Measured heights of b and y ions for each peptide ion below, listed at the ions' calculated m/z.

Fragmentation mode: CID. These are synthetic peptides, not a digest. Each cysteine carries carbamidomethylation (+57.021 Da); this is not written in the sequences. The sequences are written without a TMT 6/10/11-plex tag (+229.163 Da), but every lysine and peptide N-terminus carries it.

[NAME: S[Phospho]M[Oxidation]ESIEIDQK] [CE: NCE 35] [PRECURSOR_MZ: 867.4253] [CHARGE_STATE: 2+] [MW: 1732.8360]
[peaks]
[376.2757, 9] y1
[397.1686, 9] b1
[487.7896, 20] y6^2+
[504.3343, 100] y2
[544.2040, 1] b2
[619.3613, 19] y3
[673.2466, 16] b3
[732.4453, 21] y4
[760.2786, 3] b4
[861.4879, 1] y5
[873.3627, 2] b5
[974.5720, 10] y6
[1002.4053, 9] b6
[1061.6040, 22] y7
[1115.4893, 9] b7
[1190.6466, 6] y8
[1230.5162, 43] b8
[1337.6820, 9] y9
[1358.5748, 3] b9
$$$$

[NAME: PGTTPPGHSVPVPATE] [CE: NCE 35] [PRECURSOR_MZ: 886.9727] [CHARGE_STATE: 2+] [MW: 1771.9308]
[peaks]
[249.1081, 1] y2
[384.2444, 1] b2
[417.1980, 57] y4
[485.2921, 4] b3
[487.7665, 12] b8^2+
[497.2536, 1] y10^2+
[516.2664, 3] y5
[531.2825, 21] b9^2+
[580.8167, 15] b10^2+
[586.3398, 21] b4
[613.3192, 37] y6
[629.3431, 14] b11^2+
[678.8773, 55] b12^2+
[712.3876, 5] y7
[727.4037, 4] b13^2+
[762.9222, 20] b14^2+
[799.4196, 5] y8
[813.4460, 17] b15^2+
[837.4668, 10] b7
[936.4785, 2] y9
[974.5257, 14] b8
[993.5000, 1] y10
[1061.5577, 16] b9
[1160.6261, 100] b10
[1187.6055, 9] y12
[1257.6790, 1] b11
[1356.7473, 44] b12
$$$$

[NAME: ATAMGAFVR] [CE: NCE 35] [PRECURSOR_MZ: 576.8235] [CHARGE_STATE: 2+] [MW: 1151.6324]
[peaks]
[175.1190, 28] y1
[246.6501, 3] y4^2+
[274.1874, 5] y2
[301.2073, 31] b1
[376.1996, 2] y7^2+
[402.2550, 21] b2
[421.2558, 5] y3
[426.7234, 2] y8^2+
[473.2921, 22] b3
[492.2929, 8] y4
[549.3143, 41] y5
[604.3326, 21] b4
[661.3541, 28] b5
[680.3549, 17] y6
[732.3912, 99] b6
[751.3920, 28] y7
[852.4396, 71] y8
[879.4596, 100] b7
[978.5280, 66] b8
$$$$

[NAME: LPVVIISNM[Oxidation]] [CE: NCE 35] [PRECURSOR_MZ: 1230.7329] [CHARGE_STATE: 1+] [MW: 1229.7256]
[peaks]
[343.2543, 3] b1
[440.3070, 2] b2
[480.2122, 6] y4
[539.3754, 24] b3
[593.2963, 4] y5
[638.4438, 59] b4
[692.3647, 2] y6
[751.5280, 100] b5
[864.6120, 96] b6
[888.4859, 30] y8
[951.6440, 73] b7
[1065.6869, 51] b8
$$$$

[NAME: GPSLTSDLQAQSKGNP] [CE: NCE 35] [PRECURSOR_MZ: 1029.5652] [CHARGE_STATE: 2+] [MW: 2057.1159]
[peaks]
[471.2765, 5] b3
[584.3605, 6] b4
[644.3929, 5] y4
[685.4082, 7] b5
[731.4249, 10] y5
[772.4402, 3] b6
[837.9467, 1] y14^2+
[859.4835, 4] y6
[886.5013, 24] b13^2+
[887.4672, 42] b7
[915.0121, 16] b14^2+
[930.5206, 11] y7
[972.0336, 100] b15^2+
[1000.5513, 8] b8
[1058.5792, 5] y8
[1128.6099, 10] b9
[1171.6632, 24] y9
[1199.6470, 8] b10
[1286.6902, 3] y10
[1327.7056, 8] b11
[1373.7222, 8] y11
[1414.7375, 3] b12
[1474.7699, 6] y12
[1587.8540, 2] y13
[1771.9387, 2] y15
[1829.0168, 2] b14
$$$$

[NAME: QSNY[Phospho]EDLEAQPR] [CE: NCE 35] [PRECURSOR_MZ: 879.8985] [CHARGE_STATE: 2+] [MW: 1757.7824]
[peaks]
[272.1717, 9] y2
[358.2288, 15] b1
[400.2303, 6] y3
[445.2608, 5] b2
[471.2674, 32] y4
[559.3038, 5] b3
[600.3100, 10] y5
[713.3940, 100] y6
[802.3334, 8] b4
[828.4210, 9] y7
[931.3760, 9] b5
[957.4636, 3] y8
[1046.4030, 74] b6
[1159.4871, 9] b7
[1200.4933, 4] y9
[1288.5295, 27] b8
[1314.5361, 6] y10
[1359.5667, 10] b9
[1401.5682, 19] y11
[1487.6252, 22] b10
[1584.6781, 3] b11
$$$$

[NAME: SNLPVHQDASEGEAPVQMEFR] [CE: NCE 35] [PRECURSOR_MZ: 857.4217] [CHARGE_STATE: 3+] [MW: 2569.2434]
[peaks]
[322.1874, 5] y2
[431.2452, 6] b2
[439.2583, 11] b6^2+
[451.2299, 3] y3
[489.2473, 8] y8^2+
[503.2876, 19] b7^2+
[544.3292, 23] b3
[553.7686, 13] y9^2+
[560.8011, 40] b8^2+
[582.2704, 11] y4
[596.3196, 44] b9^2+
[639.8356, 11] b10^2+
[641.3820, 8] b4
[690.3167, 11] y12^2+
[704.3569, 39] b11^2+
[710.3290, 13] y5
[725.8352, 5] y13^2+
[732.8677, 32] b12^2+
[740.4504, 45] b5
[783.3486, 15] y14^2+
[797.3890, 92] b13^2+
[809.3975, 10] y6
[832.9075, 100] b14^2+
[847.3779, 3] y15^2+
[877.5093, 19] b6
[881.4339, 6] b15^2+
[906.4502, 82] y7
[915.9074, 19] y16^2+
[930.9681, 10] b16^2+
[965.4416, 3] y17^2+
[977.4873, 37] y8
[994.9974, 13] b17^2+
[1005.5679, 8] b7
[1013.9680, 5] y18^2+
[1060.5176, 24] b18^2+
[1070.5100, 3] y19^2+
[1106.5299, 15] y9
[1120.5948, 6] b8
[1125.0389, 10] b19^2+
[1127.5315, 3] y20^2+
[1163.5514, 44] y10
[1191.6320, 3] b9
[1198.5731, 11] b20^2+
[1292.5940, 15] y11
[1379.6260, 16] y12
[1450.6631, 8] y13
[1464.7280, 2] b12
[1565.6901, 6] y14
[1693.7487, 3] y15
$$$$

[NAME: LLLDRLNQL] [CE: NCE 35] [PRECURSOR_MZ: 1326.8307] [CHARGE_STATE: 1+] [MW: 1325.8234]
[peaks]
[456.3383, 9] b2
[569.4224, 8] b3
[643.3886, 100] y5
[684.4493, 35] b4
[758.4155, 3] y6
[840.5505, 13] b5
[871.4996, 3] y7
[953.6345, 5] b6
[984.5837, 5] y8
[1067.6775, 19] b7
[1195.7361, 29] b8
$$$$